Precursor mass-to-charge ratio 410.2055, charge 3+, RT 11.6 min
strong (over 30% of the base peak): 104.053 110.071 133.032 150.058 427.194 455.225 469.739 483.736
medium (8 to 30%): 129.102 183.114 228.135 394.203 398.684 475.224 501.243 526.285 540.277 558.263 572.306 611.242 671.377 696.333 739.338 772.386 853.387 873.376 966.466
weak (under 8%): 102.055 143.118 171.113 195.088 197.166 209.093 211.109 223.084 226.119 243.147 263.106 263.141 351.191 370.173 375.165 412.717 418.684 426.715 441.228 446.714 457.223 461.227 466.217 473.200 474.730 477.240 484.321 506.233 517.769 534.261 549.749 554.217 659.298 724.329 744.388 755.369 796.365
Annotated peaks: 104.053 (immonium M), 110.071 (immonium H), 143.118 (int. GI-CO), 150.058 (y(1)), 171.113 (int. GI), 195.088 (int. HG), 211.109 (b(2)-NH3), 228.135 (b(2)), 243.147 (int. NK), 263.141 (y(2)), 446.714 (b(8)-NH3²⁺), 455.225 (b(8)²⁺), 457.223 (y(4)), 473.200 (int. NKDD), 474.730 (b(9)-H2O²⁺), 475.224 (b(9)-NH3²⁺), 483.736 (b(9)²⁺), 501.243 (y(9)²⁺), 540.277 (b(10)²⁺), 549.749 (y(10)-NH3²⁺), 558.263 (y(10)²⁺), 744.388 (a(7)), 772.386 (b(7)), 873.376 (y(8)), 966.466 (b(9))
Proposed peptide: LNKDDSVHGIM
Est. probability: 99%
Competing matches: nothing close
Explained intensity: 55% | Bond coverage: 7 of 10 | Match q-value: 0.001 | Measured neutral mass: 1227.595 Da | Termini: one end was not made by the enzyme | Residues the ladder does not order: D4-V7

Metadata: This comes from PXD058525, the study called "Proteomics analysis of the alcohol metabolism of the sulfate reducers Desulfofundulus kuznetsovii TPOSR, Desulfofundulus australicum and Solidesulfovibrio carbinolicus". Digest: trypsin. Mass spectrometer: Orbitrap Exploris 480. Fragmentation method: HCD.